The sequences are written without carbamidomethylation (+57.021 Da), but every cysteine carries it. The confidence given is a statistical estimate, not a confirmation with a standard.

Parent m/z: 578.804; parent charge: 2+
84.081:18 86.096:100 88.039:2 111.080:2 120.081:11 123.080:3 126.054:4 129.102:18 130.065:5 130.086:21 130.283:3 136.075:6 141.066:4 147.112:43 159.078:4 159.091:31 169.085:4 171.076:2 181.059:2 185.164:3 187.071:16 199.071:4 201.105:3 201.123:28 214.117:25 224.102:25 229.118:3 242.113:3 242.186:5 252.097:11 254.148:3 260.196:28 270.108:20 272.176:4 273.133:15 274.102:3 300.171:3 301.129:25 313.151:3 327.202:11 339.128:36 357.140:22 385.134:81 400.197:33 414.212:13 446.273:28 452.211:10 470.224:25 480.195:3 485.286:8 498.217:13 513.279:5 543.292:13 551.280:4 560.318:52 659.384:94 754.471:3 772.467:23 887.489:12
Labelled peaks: 86.10 = immonium L/I, 659.38 = y5, 385.13 = b4, 560.32 = y4, 147.11 = y1, 400.20 = int VNW, 159.09 = immonium W, 446.27 = y3, 201.12 = int DI-28, 260.20 = y2, 214.12 = int VN, 470.22 = a5, 301.13 = int NW, 772.47 = y6, 357.14 = a4, 130.09 = y1-17, 270.11 = b3, 84.08 = immonium K-17, 129.10 = y1-18, 187.07 = int AD, 273.13 = int NW-28, 543.29 = y4-17, 414.21 = int NWL, 498.22 = b5, 887.49 = y7, 327.20 = int IVN, 252.10 = b3-18, 513.28 = int IVNW, 242.19 = y2-18, 272.18 = int WL-28, 199.07 = b2, 229.12 = int DI, 242.11 = a3, 300.17 = int WL, 274.10 = int SAD, 171.08 = a2, 181.06 = b2-18, 88.04 = immonium D
Top hit: (-17.03)-QSADIVNWLK
Confidence: very high, 99%
Matched intensity: 85%
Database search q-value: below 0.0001
Precursor neutral mass: 1155.593 Da

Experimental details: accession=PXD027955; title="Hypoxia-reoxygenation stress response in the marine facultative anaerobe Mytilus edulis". The analysed material came from Mytilus edulis. Recorded for this sample: material: digestive gland mitochondria; extract: phosphoprotein enrichment; treatment: normoxic control. Enzymatic digestion was performed using trypsin. Measured on Q Exactive.